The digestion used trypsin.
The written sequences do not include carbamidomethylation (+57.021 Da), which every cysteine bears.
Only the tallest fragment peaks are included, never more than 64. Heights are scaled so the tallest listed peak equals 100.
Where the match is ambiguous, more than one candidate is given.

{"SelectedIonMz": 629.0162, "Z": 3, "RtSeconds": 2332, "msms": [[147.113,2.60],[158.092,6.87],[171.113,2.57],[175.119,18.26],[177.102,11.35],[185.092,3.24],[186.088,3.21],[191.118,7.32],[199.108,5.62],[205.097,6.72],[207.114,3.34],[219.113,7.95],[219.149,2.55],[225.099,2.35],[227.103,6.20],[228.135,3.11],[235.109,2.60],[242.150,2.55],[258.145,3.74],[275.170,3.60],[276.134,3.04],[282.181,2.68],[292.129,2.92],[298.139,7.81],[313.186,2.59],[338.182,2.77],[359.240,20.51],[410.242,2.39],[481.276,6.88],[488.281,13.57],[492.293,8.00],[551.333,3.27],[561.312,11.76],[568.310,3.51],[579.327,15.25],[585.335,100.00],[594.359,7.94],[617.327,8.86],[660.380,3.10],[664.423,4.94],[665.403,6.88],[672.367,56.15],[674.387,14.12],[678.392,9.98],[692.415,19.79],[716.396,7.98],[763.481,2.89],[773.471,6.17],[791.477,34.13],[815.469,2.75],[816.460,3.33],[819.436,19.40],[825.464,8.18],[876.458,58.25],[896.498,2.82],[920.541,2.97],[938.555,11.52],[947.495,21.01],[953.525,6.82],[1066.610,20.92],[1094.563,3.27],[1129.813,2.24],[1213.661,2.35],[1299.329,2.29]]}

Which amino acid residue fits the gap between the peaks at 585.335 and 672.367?
The residue mass of serine (S) is 87.032, which matches the gap of 87.032.

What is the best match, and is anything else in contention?
IGAIHSIVFAGFSPEALR, probability 99%

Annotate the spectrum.
175.119 -> y1+ +R; 359.240 -> y3+ +AL; 488.281 -> y4+ +E; 585.335 -> y5+ +P; 672.367 -> y6+ +S; 819.436 -> y7+ +F; 876.458 -> y8+ +G; 947.495 -> y9+ +A; 1094.563 -> y10+ +F; 171.113 -> b2+ +IG; 242.150 -> b3+ +A; 492.293 -> b5+ +IH; 579.327 -> b6+ +S; 692.415 -> b7+ +I; 791.477 -> b8+ +V; 1066.610 -> b11+ +FAG; 158.092 -> y1-NH3+; 568.310 -> y5-NH3+; 561.312 -> b6-H2O+; 773.471 -> b8-H2O+; 920.541 -> b9-H2O+; 551.333 -> a6+; 664.423 -> a7+; 763.481 -> a8+; 177.102 -> int(GF-CO); 185.092 -> int(SP); 191.118 -> int(FA-CO); 199.108 -> int(PE-CO); 205.097 -> int(GF); 207.114 -> int(FS-CO); 219.113 -> int(FA); 225.099 -> int(HS); 227.103 -> int(PE); 235.109 -> int(FS); 276.134 -> int(FAG); 292.129 -> int(GFS); 298.139 -> int(PEA); 338.182 -> int(IHS)

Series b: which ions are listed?
b2, b3, b5, b6, b7, b8 and b11.